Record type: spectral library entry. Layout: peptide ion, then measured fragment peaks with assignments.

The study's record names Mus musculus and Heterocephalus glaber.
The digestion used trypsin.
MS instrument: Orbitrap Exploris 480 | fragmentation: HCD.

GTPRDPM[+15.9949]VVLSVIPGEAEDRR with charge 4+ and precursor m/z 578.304
113.071 | 69; 120.081 | 330; 131.082 | 135 a2+; 133.086 | 157
159.077 | 72 b2+; 175.121 | 124 y1+; 177.113 | 68; 185.166 | 65
201.124 | 68 internal LS; 227.944 | 216; 233.165 | 556; 261.160 | 228
282.182 | 158 internal VLS-H2O; 300.193 | 83 internal VLS; 307.141 | 129; 331.220 | 214 y2+
377.171 | 117 b7-H2O++; 386.176 | 104 b7++; 421.715 | 77; 426.708 | 122 b8-H2O++
431.202 | 86; 435.239 | 84; 435.711 | 104 b8++; 456.719 | 76
465.225 | 600 y8++; 500.284 | 66; 504.737 | 78; 510.746 | 66
513.740 | 181; 521.768 | 240 y9++; 527.262 | 155 b5+; 561.296 | 70
564.284 | 188; 569.804 | 64; 570.287 | 152; 571.303 | 174 y10++
599.230 | 113 internal PGEAED; 613.270 | 167; 614.818 | 663 y11++; 631.321 | 137
671.361 | 1000 y12++; 695.325 | 296; 696.715 | 211; 712.349 | 105 internal PRDPM[+15.9949]V
718.044 | 238 y19+++; 720.896 | 180 y13++; 721.395 | 185 y13++ M+1; 732.370 | 170
755.335 | 76; 770.429 | 156 y14++; 771.342 | 215 b7+; 793.464 | 77
796.367 | 345; 833.420 | 646; 842.415 | 110 a8+; 870.414 | 220 b8+
897.418 | 879; 907.415 | 66; 911.435 | 115 y8-H2O+; 912.420 | 192 y8-NH3+
929.447 | 295 y8+; 969.489 | 89 b9+; 980.489 | 64; 1044.481 | 122
Confidence: almost certain

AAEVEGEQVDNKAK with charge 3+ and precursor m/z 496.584
115.087 | 462 a2+; 129.103 | 109 y1-H2O+; 143.081 | 407 b2+; 147.113 | 95 y1+
169.022 | 93; 183.114 | 150; 201.088 | 149 internal AE; 201.124 | 160 y2-NH3+
227.935 | 1000; 227.966 | 229; 229.118 | 114 internal EV; 390.049 | 77
392.719 | 84 y7-H2O++; 426.167 | 97; 460.291 | 145 y4+; 489.433 | 108
550.271 | 132 y10-H2O++; 559.279 | 247 y10++; 575.318 | 295 y5+; 674.386 | 221 y6+
743.547 | 91; 802.456 | 128 y7+; 988.506 | 251 y9+; 1074.590 | 112
1117.544 | 160 y10+
Confidence: almost certain

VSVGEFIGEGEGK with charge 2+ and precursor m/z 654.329
110.072 | 125; 120.081 | 353 Imm-F; 122.072 | 93; 122.658 | 81
129.103 | 219 y1-H2O+; 136.075 | 401; 137.353 | 80; 137.946 | 86
147.113 | 111 y1+; 159.113 | 323 a2+; 175.120 | 199; 187.108 | 412 b2+
200.104 | 93; 204.135 | 190 y2+; 207.113 | 361; 211.108 | 178
227.923 | 345; 227.955 | 1000; 235.108 | 219; 240.136 | 98
258.146 | 172; 268.165 | 209 b3-H2O+; 275.172 | 100; 277.120 | 81 internal EF
315.165 | 143 y3-H2O+; 334.140 | 114 internal GEF; 390.199 | 373 y4+; 432.235 | 179
492.254 | 93; 519.242 | 142 y5+; 528.212 | 160; 529.225 | 94
561.278 | 145 y11++; 576.262 | 847 y6+; 598.369 | 113; 606.254 | 94
632.316 | 413; 667.424 | 417; 689.344 | 414 y7+; 745.398 | 324
796.384 | 118; 836.410 | 490 y8+; 856.434 | 88; 873.443 | 413
874.465 | 223; 965.456 | 149 y9+; 984.484 | 180; 998.548 | 203
1001.525 | 205; 1022.482 | 993 y10+; 1072.561 | 336; 1122.550 | 190
1208.582 | 276 y12+
Confidence: almost certain

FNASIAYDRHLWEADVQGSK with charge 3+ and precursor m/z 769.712
120.081 | 1000 Imm-F; 129.103 | 101 y1-H2O+; 147.114 | 68 y1+; 158.093 | 70 internal NA-CO
186.088 | 82 internal NA; 217.098 | 281; 227.938 | 477; 234.124 | 75 a2+
234.148 | 69 y2+; 245.092 | 187 b2-NH3+; 255.111 | 67; 262.119 | 713 b2+
288.135 | 77; 291.167 | 255 y3+; 333.155 | 177 b3+; 375.167 | 138
385.152 | 147; 401.216 | 77 y4-H2O+; 402.184 | 221 b4-H2O+; 403.165 | 56 b4-NH3+
419.225 | 196 y4+; 420.186 | 70 b4+; 512.734 | 79; 518.293 | 354 y5+
588.286 | 61 b10++; 629.286 | 69; 629.795 | 69; 633.319 | 119 y6+
704.362 | 196 y7+; 705.356 | 61; 713.371 | 127 y12++; 729.357 | 63 b12-NH3++
729.846 | 82; 756.374 | 90; 764.037 | 83 prec-NH3+++; 764.872 | 64
765.370 | 84; 771.374 | 83; 815.392 | 62 y8-H2O+; 826.519 | 58
833.403 | 251 y8+; 843.411 | 82 y14-H2O++; 852.412 | 273 y14++; 869.468 | 67
879.427 | 109 y15-NH3++; 886.916 | 55 b15-NH3++; 887.932 | 690 y15++; 895.928 | 89
914.456 | 64; 944.476 | 382 y16++; 978.981 | 84 y17-H2O++; 987.989 | 460 y17++
1014.506 | 70 y18-H2O++; 1019.488 | 283 y9+; 1023.507 | 400 y18++; 1027.527 | 55
1038.504 | 55 b9+; 1071.515 | 66 y19-H2O++; 1080.534 | 166 y19++; 1081.021 | 171 b19++
1132.561 | 62 y10+; 1257.572 | 96; 1370.649 | 72; 1528.710 | 71
Confidence: almost certain

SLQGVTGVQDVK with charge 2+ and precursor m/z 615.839
110.071 | 108; 129.102 | 230 y1-H2O+; 129.324 | 59; 130.087 | 91 y1-NH3+
131.712 | 62; 136.076 | 146; 147.113 | 137 y1+; 149.655 | 56
173.129 | 787 a2+; 186.089 | 93 internal QG; 201.123 | 247 b2+; 227.927 | 417
227.959 | 529; 234.149 | 61; 237.130 | 58; 240.136 | 63
242.150 | 76 internal LQ; 246.181 | 229 y2+; 255.471 | 67; 285.156 | 114 internal QGV
327.167 | 79; 329.182 | 84 b3+; 346.209 | 59; 361.209 | 190 y3+
369.180 | 107 b4-NH3+; 386.206 | 238 b4+; 400.182 | 73 internal GVQD; 414.233 | 74 y8-H2O++
440.253 | 89; 443.261 | 141; 457.277 | 71; 472.241 | 99 y4-NH3+
489.269 | 194 y4+; 501.229 | 154; 506.772 | 401 y10-H2O++; 507.268 | 81 y10-NH3++
557.305 | 80; 588.339 | 126 y5+; 600.308 | 113; 645.356 | 461 y6+
746.404 | 1000 y7+; 746.566 | 88; 845.474 | 185 y8+; 902.494 | 787 y9+
1013.534 | 275 y10-NH3+; 1014.524 | 93; 1030.558 | 193 y10+
Confidence: almost certain

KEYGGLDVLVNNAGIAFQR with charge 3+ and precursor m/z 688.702
120.081 | 97 Imm-F; 129.103 | 142; 136.076 | 159 Imm-Y; 157.134 | 72
175.119 | 132 y1+; 185.165 | 132 internal VL-CO; 187.144 | 377; 213.087 | 75
213.160 | 83 internal VL; 215.139 | 230; 227.921 | 67; 227.952 | 492
229.094 | 104 internal NN; 242.150 | 78 internal AGI; 249.159 | 65; 257.125 | 72
279.097 | 55; 286.150 | 56 y2-NH3+; 313.187 | 55 internal AGIA; 314.208 | 107
328.162 | 66; 399.197 | 135; 417.719 | 49; 424.218 | 49
431.720 | 74 b8++; 442.233 | 56; 450.247 | 178 y3+; 494.272 | 67
504.274 | 66; 512.281 | 67; 521.284 | 675 y4+; 623.316 | 100
634.366 | 124 y5+; 648.339 | 62 b6+; 651.829 | 56; 674.359 | 60 y6-NH3+
691.389 | 1000 y6+; 704.877 | 63; 751.375 | 113; 754.414 | 66
762.423 | 355 y7+; 763.352 | 323; 764.372 | 131; 811.925 | 60
834.445 | 55; 844.420 | 54 b8-H2O+; 859.452 | 54; 860.456 | 456
862.430 | 509 b8+; 865.418 | 137; 876.470 | 256 y8+; 966.462 | 236
973.486 | 155 y9-NH3+; 975.516 | 447 b9+; 990.512 | 418 y9+; 1001.492 | 56
1007.549 | 80; 1072.566 | 104; 1074.584 | 120 b10+; 1089.585 | 84 y10+
1122.604 | 67; 1123.573 | 59; 1194.577 | 78; 1357.624 | 80
Confidence: almost certain